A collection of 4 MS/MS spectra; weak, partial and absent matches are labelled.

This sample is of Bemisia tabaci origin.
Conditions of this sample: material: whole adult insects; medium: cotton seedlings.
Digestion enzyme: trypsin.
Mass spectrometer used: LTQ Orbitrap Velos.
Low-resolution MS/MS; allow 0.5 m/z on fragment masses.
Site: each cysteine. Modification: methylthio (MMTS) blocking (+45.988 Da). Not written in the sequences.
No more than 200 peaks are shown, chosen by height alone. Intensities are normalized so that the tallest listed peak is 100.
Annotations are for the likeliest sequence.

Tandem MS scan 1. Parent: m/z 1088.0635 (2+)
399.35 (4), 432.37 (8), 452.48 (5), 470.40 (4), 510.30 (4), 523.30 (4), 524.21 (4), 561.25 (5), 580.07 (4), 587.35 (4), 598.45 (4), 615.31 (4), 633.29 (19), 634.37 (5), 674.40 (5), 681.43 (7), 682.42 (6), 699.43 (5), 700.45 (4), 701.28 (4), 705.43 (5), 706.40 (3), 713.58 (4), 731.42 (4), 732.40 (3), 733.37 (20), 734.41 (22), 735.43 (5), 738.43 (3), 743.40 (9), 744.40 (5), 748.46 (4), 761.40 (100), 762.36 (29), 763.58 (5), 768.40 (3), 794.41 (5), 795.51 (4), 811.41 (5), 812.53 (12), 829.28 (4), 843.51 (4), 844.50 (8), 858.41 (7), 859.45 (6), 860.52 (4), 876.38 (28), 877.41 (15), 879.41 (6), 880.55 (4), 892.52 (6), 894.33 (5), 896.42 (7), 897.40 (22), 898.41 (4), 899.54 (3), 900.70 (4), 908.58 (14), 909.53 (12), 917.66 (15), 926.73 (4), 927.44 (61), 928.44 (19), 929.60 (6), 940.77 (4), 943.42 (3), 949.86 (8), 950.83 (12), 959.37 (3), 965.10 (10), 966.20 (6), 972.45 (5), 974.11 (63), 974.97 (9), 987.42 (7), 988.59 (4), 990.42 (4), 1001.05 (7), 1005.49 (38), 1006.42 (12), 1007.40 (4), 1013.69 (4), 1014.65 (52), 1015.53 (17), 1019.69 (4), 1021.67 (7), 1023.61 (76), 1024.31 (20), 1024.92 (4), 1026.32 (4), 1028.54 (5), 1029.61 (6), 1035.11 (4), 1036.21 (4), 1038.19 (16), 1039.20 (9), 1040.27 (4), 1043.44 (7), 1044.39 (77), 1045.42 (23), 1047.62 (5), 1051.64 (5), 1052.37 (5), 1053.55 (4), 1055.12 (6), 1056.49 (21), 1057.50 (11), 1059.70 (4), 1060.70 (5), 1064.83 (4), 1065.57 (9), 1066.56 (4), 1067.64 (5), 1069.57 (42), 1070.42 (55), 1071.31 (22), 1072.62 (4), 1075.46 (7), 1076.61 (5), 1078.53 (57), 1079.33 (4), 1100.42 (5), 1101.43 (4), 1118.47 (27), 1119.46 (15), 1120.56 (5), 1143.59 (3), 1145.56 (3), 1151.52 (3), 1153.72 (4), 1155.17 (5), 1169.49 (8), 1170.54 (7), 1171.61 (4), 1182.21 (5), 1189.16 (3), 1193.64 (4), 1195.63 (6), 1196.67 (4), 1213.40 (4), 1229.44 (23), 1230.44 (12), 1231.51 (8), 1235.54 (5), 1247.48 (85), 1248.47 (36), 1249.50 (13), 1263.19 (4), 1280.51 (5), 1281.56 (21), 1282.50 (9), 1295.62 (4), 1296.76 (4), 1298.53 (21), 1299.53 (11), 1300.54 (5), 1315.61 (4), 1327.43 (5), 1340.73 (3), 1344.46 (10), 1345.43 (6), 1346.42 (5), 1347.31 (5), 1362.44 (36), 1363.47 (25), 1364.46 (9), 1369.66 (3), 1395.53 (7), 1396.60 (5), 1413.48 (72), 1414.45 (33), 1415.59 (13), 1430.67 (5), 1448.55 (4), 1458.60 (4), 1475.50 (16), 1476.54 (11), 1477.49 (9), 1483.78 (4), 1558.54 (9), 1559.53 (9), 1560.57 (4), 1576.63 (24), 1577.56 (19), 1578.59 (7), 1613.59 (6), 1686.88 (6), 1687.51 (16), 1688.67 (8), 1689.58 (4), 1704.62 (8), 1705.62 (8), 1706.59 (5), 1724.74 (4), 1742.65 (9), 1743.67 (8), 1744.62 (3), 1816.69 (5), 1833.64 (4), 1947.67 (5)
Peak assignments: 432.37 [y3 +REK], 561.25 [y4 +E], 674.40 [y5 +L], 761.40 [y6 +S], 876.38 [y7 +D], 1005.49 [y8 +E], 1118.47 [y9 +L], 1247.48 [y10 +E], 1362.44 [y11 +D], 1475.50 [y12 +L], 1576.63 [y13 +T], 917.66 [y15²⁺ +EQ], 974.11 [y16²⁺ +L], 1038.19 [y17²⁺ +K], 699.43 [b6], 812.53 [b7 +L], 927.44 [b8 +D], 1056.49 [b9 +E], 1169.49 [b10 +L], 1298.53 [b11 +E], 1413.48 [b12 +D], 1613.59 [b14 +SL], 1742.65 [b15 +E], 1014.65 [b17²⁺ +RE], 743.40 [y6-H2O], 987.42 [y8-H2O], 1229.44 [y10-H2O], 1344.46 [y11-H2O], 794.41 [b7-H2O], 1151.52 [b10-H2O], 1280.51 [b11-H2O], 1281.56 [b11-NH3], 1395.53 [b12-H2O], 1724.74 [b15-H2O], 1078.53 [precursor-H2O²⁺], 762.36 [y6+i], 877.41 [y7+i], 928.44 [b8+i], 988.59 [y8-H2O+i], 1006.42 [y8+i], 1057.50 [b9+i], 1119.46 [y9+i], 1170.54 [b10+i], 1230.44 [y10-H2O+i], 1248.47 [y10+i], 1282.50 [b11-NH3+i], 1299.53 [b11+i], 1363.47 [y11+i], 1414.45 [b12+i], 1476.54 [y12+i], 1577.56 [y13+i], 1743.67 [b15+i]
Possible sequences:
#1 VKLEQTLDELEDSLEREK as its M+1 isotope (secure, 99%)
Modified residues: none | Matched intensity: 50% | Backbone bonds with an ion: 15 of 17 | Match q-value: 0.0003 | Neutral mass: 2174.112 Da (M+1 peak)

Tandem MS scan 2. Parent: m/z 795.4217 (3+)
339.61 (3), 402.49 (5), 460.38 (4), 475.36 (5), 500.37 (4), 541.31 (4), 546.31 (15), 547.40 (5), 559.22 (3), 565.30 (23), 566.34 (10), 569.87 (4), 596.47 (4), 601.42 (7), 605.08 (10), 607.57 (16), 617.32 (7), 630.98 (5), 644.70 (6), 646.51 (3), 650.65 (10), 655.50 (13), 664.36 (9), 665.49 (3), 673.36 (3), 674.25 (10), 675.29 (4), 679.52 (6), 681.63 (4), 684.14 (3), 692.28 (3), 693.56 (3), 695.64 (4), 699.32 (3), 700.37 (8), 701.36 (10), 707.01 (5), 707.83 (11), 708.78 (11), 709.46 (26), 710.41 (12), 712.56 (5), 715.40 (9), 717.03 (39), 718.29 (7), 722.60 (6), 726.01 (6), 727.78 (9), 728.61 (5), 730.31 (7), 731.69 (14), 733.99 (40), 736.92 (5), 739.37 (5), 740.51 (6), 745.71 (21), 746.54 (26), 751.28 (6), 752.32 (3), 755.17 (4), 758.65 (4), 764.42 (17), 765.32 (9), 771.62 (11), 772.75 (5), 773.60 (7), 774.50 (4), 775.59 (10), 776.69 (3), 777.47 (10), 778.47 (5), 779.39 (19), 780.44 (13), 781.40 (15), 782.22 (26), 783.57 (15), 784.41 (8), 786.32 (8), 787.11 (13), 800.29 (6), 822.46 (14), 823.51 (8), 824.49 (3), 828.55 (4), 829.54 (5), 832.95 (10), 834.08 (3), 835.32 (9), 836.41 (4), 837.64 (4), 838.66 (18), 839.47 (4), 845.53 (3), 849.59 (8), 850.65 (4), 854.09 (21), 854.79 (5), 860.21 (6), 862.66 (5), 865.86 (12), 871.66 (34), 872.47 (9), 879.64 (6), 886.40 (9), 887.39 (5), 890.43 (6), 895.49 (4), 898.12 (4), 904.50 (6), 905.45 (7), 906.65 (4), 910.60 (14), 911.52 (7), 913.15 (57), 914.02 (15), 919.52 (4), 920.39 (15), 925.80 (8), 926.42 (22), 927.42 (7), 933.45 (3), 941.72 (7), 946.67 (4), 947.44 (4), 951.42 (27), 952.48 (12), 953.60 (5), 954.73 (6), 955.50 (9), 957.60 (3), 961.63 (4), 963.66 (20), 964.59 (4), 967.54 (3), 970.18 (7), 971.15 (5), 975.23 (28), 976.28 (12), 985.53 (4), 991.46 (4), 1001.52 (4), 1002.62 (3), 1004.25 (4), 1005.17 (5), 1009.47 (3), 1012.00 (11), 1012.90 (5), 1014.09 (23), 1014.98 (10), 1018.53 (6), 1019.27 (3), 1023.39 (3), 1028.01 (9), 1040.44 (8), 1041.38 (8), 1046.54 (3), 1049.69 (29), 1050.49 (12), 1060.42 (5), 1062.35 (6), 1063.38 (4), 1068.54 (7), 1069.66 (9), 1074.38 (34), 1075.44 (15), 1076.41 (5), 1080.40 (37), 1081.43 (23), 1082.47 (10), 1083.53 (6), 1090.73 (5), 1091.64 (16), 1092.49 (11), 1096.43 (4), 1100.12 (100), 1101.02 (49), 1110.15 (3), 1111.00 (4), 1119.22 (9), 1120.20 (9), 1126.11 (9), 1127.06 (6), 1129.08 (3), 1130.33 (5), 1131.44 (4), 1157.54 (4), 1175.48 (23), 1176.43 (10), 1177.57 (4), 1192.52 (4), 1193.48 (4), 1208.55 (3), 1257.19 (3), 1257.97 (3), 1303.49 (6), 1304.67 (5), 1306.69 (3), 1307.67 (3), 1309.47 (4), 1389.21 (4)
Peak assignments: 546.31 [y5], 822.46 [y7 +LY], 951.42 [y8 +E], 1080.40 [y9 +E], 1208.55 [y10 +K], 655.50 [y11²⁺ +T], 835.32 [y14²⁺ +PYV], 913.15 [y15²⁺ +R], 1014.09 [y17²⁺ +SD], 1049.69 [y18²⁺ +A], 1100.12 [y19²⁺ +T], 733.99 [y19³⁺], 559.22 [b6], 1074.38 [b10], 1175.48 [b11 +T], 1303.49 [b12 +K], 717.03 [b13²⁺ +E], 781.40 [b14²⁺ +E], 1012.00 [b18²⁺], 1119.22 [b20²⁺ +LT], 547.40 [y5+i], 823.51 [y7+i], 952.48 [y8+i], 1075.44 [b10+i], 1081.43 [y9+i], 1176.43 [b11+i], 1304.67 [b12+i]
Possible sequences:
#1 AITASDRPYVTKEELYANLTK as its M+1 isotope (secure, 99%)
Modified residues: none | Matched intensity: 30% | Backbone bonds with an ion: 13 of 20 | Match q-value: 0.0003 | Neutral mass: 2383.243 Da (M+1 peak)

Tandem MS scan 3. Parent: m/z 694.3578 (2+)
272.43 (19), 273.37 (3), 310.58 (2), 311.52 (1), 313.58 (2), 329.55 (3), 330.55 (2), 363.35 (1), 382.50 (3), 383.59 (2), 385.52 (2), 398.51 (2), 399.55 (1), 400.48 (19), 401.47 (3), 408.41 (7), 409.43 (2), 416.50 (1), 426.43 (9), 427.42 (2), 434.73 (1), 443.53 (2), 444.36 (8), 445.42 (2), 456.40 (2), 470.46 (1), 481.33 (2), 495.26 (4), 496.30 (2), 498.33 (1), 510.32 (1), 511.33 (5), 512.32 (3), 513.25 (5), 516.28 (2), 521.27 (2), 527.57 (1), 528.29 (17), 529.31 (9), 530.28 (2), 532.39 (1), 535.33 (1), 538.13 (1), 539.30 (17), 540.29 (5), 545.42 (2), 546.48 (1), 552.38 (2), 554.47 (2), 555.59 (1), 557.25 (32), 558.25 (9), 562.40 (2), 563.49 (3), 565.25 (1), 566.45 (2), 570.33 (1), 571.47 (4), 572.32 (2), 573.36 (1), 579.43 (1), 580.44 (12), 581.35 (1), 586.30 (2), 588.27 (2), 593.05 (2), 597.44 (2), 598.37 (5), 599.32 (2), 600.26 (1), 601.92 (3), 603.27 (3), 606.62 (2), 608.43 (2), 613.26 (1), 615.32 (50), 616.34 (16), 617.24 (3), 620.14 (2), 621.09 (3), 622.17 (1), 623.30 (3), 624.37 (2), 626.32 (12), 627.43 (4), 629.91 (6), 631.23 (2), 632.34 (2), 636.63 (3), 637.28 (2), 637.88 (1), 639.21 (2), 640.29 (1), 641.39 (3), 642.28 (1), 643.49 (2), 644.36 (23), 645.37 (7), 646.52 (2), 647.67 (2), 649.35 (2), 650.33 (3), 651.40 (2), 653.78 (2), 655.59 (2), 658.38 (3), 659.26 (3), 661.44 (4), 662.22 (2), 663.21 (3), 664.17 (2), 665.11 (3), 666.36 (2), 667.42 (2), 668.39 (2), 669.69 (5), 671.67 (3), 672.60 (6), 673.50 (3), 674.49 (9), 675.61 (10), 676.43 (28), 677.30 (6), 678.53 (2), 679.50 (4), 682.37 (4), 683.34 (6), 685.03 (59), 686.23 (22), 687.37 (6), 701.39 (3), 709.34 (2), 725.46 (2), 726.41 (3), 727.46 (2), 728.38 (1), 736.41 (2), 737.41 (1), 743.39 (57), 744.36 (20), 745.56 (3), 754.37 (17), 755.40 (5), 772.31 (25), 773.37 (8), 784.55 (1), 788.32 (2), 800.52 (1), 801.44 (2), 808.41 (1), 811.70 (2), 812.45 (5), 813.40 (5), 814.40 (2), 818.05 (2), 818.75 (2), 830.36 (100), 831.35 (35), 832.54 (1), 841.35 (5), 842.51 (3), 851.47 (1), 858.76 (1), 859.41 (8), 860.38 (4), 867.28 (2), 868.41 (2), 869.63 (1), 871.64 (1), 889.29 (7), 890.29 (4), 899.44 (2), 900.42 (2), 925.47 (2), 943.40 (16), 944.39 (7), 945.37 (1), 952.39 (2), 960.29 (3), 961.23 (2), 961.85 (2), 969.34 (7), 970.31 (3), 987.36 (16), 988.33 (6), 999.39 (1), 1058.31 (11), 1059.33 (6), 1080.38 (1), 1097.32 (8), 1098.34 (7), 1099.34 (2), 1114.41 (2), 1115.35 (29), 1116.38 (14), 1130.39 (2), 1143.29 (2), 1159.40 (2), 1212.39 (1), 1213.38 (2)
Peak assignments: 528.29 [y4], 615.32 [y5 +S], 743.39 [y7 +GA], 830.36 [y8 +S], 943.40 [y9 +I], 1058.31 [y10 +D], 580.44 [y11²⁺ +T], 444.36 [b5], 557.25 [b6 +I], 644.36 [b7 +S], 701.39 [b8 +G], 772.31 [b9 +A], 859.41 [b10 +S], 987.36 [b11 +Q], 1115.35 [b12 +Q], 812.45 [y8-H2O], 539.30 [b6-H2O], 626.32 [b7-H2O], 683.34 [b8-H2O], 754.37 [b9-H2O], 841.35 [b10-H2O], 969.34 [b11-H2O], 685.03 [precursor-H2O²⁺], 445.42 [b5+i], 540.29 [b6-H2O+i], 558.25 [b6+i], 616.34 [y5+i], 627.43 [b7-H2O+i], 645.37 [b7+i], 744.36 [y7+i], 755.40 [b9-H2O+i], 773.37 [b9+i], 831.35 [y8+i], 842.51 [b10-H2O+i], 860.38 [b10+i], 944.39 [y9+i], 988.33 [b11+i], 1059.33 [y10+i], 1116.38 [b12+i]
Possible sequences:
#1 GGLTDISGASQQPR as its M+1 isotope (secure, 99%)
Modified residues: none | Matched intensity: 59% | Backbone bonds with an ion: 10 of 13 | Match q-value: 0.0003 | Neutral mass: 1386.701 Da (M+1 peak)

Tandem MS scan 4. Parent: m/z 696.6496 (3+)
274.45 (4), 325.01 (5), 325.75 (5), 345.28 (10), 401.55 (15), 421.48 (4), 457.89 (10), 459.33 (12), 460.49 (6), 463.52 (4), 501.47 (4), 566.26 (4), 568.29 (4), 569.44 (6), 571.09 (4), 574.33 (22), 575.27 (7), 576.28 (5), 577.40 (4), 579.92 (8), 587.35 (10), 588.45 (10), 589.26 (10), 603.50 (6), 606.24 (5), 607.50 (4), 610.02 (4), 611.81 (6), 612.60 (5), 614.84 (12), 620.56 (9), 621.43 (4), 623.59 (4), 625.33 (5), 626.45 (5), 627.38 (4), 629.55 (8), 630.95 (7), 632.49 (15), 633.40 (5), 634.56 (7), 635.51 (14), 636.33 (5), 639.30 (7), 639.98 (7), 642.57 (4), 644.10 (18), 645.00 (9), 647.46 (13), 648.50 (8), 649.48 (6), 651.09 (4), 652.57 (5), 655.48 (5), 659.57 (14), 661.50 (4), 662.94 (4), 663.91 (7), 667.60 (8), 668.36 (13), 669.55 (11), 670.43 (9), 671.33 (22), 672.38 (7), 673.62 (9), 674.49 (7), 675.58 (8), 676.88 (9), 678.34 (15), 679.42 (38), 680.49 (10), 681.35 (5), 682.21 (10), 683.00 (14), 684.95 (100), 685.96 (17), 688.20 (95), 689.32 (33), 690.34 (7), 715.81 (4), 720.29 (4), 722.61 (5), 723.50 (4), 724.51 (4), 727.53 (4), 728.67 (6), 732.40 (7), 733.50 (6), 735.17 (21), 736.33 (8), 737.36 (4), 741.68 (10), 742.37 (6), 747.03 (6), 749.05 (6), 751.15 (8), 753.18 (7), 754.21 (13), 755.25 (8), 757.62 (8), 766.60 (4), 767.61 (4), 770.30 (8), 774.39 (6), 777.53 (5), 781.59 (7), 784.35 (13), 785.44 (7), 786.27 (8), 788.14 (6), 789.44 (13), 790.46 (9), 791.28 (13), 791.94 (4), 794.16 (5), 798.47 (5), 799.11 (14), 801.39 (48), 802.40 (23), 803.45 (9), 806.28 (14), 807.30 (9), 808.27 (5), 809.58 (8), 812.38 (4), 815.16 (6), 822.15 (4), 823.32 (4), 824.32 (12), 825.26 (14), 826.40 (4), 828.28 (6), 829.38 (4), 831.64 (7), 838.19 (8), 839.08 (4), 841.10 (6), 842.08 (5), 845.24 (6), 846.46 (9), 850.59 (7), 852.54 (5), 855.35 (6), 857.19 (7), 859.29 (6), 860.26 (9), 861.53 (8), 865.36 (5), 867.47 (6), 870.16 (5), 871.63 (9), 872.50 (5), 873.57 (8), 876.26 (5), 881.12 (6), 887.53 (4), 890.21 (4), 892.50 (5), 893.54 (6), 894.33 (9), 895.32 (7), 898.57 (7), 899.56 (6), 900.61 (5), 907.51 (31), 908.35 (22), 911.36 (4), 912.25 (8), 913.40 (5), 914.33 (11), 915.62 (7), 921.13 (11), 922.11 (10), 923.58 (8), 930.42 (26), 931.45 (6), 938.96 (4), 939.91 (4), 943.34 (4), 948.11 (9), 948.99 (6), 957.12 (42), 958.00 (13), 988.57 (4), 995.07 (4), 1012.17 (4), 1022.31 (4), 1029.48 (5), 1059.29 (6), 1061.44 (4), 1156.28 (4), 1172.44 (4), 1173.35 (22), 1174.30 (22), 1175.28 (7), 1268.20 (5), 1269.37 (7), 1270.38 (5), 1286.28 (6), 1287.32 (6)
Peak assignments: 345.28 [y3 +AVR], 459.33 [y4 +N], 574.33 [y5 +D], 688.20 [y6 +N], 801.39 [y7 +L], 914.33 [y8 +I], 457.89 [y8²⁺], 1029.48 [y9 +D], 632.49 [y11²⁺ +SF], 741.68 [y13²⁺ +FA], 606.24 [b5], 753.18 [b6 +F], 824.32 [b7 +A], 911.36 [b8 +S], 1173.35 [b10 +FD], 587.35 [b10²⁺], 644.10 [b11²⁺ +I], 907.51 [b16²⁺], 957.12 [b17²⁺ +V], 784.35 [y7-NH3], 735.17 [b6-H2O], 894.33 [b8-NH3], 575.27 [y5+i], 689.32 [y6+i], 736.33 [b6-H2O+i], 785.44 [y7-NH3+i], 802.40 [y7+i]
Possible sequences:
#1 EVNCNFASFDILNDNAVR as its M+1 isotope (uncertain, 45%)
#2 EVNCN[+0.9840]FASFDILNDNAVR (outside chance, 25%)
#3 EVNCNFASFDILN[+0.9840]DNAVR (outside chance, 15%)
#4 EVN[+0.9840]CNFASFDILNDNAVR (outside chance, 10%)
Deamidation and a 13C precursor both add about 1 Da.
Neutral mass: 2086.927 Da (M+1 peak)